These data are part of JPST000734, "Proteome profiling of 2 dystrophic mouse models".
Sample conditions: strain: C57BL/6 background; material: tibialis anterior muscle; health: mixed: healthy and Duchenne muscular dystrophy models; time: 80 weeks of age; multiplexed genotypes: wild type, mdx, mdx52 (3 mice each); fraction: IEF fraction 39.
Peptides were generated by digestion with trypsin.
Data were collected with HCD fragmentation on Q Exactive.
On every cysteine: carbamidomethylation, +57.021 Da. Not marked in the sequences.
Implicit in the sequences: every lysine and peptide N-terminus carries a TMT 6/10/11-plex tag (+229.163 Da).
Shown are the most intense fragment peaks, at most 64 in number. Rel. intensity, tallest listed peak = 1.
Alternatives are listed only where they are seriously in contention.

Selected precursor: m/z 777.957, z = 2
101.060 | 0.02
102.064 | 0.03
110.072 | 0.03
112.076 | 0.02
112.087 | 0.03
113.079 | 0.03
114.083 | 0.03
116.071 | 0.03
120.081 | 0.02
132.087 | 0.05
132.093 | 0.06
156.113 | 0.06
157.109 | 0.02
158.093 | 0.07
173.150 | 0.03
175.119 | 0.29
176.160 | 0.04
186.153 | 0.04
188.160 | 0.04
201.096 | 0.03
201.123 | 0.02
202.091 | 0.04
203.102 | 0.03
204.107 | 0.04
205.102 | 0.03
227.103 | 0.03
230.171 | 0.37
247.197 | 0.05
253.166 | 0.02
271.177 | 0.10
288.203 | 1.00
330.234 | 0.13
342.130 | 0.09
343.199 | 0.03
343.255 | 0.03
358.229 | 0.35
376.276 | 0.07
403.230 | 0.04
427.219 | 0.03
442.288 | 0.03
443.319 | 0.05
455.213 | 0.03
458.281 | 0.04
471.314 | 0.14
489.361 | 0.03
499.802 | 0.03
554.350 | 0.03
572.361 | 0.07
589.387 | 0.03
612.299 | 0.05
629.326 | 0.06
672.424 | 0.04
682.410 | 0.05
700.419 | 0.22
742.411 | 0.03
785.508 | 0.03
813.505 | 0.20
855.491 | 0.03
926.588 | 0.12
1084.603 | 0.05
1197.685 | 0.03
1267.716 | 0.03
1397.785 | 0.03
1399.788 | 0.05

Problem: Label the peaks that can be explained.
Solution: 175.119 [y1], 288.203 [y2], 403.230 [y3], 629.326 [y5], 742.411 [y6], 855.491 [y7], 1084.603 [y9], 1197.685 [y10], 358.229 [b1], 471.314 [b2], 572.361 [b3], 700.419 [b4], 813.505 [b5], 926.588 [b6], 1267.716 [b9], 157.109 [y1-H2O], 158.093 [y1-NH3], 271.177 [y2-NH3], 612.299 [y5-NH3], 554.350 [b3-H2O], 682.410 [b4-H2O], 330.234 [a1], 443.319 [a2], 672.424 [a4], 785.508 [a5], 227.103 [PE internal], 342.130 [PED internal], 343.199 [ITQ internal], 455.213 [LPED internal], 112.087 [imm R-NH3], 230.171 [cleaved tag]

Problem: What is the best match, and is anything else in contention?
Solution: QITQLLPEDLR
Reliability: 0.99

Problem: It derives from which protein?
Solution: 5'-deoxynucleotidase HDDC2 (Hddc2, Q3SXD3), residues 103 to 113.

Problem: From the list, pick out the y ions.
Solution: y1, y2, y3, y5, y6, y7, y9 and y10.

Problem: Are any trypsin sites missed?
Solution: It has none.